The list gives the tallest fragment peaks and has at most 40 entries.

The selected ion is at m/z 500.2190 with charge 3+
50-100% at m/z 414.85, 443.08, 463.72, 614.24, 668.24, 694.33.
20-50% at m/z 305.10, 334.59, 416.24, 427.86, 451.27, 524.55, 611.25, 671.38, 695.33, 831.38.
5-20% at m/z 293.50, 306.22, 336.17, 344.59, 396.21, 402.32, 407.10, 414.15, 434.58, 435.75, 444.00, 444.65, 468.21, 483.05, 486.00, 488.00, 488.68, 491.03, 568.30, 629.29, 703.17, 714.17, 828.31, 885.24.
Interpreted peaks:
| m/z | ion |
|---|---|
| 334.59 | y6²⁺ |
| 336.17 | b7²⁺ |
| 396.21 | b4-H2O |
| 414.15 | b4 |
| 414.85 | y7²⁺ |
| 416.24 | b8²⁺ |
| 443.08 | y8²⁺ |
| 444.65 | b9²⁺ |
| 451.27 | y4 |
| 524.55 | b10²⁺ |
| 568.30 | b11²⁺ |
| 611.25 | y5 |
| 614.24 | b6 |
| 629.29 | y12²⁺ |
| 668.24 | y6 |
| 671.38 | b7 |
| 828.31 | y7 |
| 831.38 | b8 |
| 885.24 | y8 |
Possible peptides:
1) KLGDSLGC(+57.02)GC(+57.02)SC(+57.02)GK | 99%
Formula: C57H99N19O22S3 | Taxon: Akkermansia muciniphila | Measured neutral mass: 1497.635 Da | Residues whose order the peaks leave open: K1-L2, G3-D4, S5-L6, C12-K14

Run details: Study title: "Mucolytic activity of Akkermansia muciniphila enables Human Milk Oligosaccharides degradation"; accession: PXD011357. In terms of species, the sample is from Akkermansia muciniphila ATCC BAA-835. Recorded for this sample: strain: Muc T (ATCC BAA-835); material: cells; genotype: wild type; medium: basal medium with 0.5% purified mucin; time: 15 h. The protease used was trypsin. Instrument and fragmentation method: LTQ Orbitrap, CID. MS2 resolution: low (0.5 m/z tolerance).